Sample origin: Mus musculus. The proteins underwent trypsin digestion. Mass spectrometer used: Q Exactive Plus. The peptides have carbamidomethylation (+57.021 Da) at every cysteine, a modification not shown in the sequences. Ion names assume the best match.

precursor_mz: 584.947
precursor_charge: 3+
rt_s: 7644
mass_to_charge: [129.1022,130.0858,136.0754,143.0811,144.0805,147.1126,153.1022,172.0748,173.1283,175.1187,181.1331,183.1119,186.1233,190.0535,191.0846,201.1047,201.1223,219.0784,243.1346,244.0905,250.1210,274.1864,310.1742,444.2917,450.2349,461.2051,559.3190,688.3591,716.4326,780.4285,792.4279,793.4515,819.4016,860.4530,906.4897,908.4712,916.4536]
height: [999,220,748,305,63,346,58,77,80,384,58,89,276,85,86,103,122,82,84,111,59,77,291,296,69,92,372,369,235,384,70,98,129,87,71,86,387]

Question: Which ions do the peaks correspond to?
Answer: 175.1187 -> y1, 274.1864 -> y2, 444.2917 -> y4, 559.3190 -> y5, 688.3591 -> y6, 819.4016 -> y7, 916.4536 -> y8, 219.0784 -> b2, 461.2051 -> b4, 191.0846 -> a2, 243.1346 -> int. LE, 136.0754 -> imm Y

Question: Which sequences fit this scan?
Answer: SMLEVNYPMEN[Deamidated]GIVR (confident)

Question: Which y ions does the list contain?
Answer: y1, y2, y4, y5, y6, y7 and y8.

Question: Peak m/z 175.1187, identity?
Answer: m/z 175.1187 is labelled y1, which refers to the last residue (R), charge 1+.

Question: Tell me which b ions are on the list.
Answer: b2 and b4.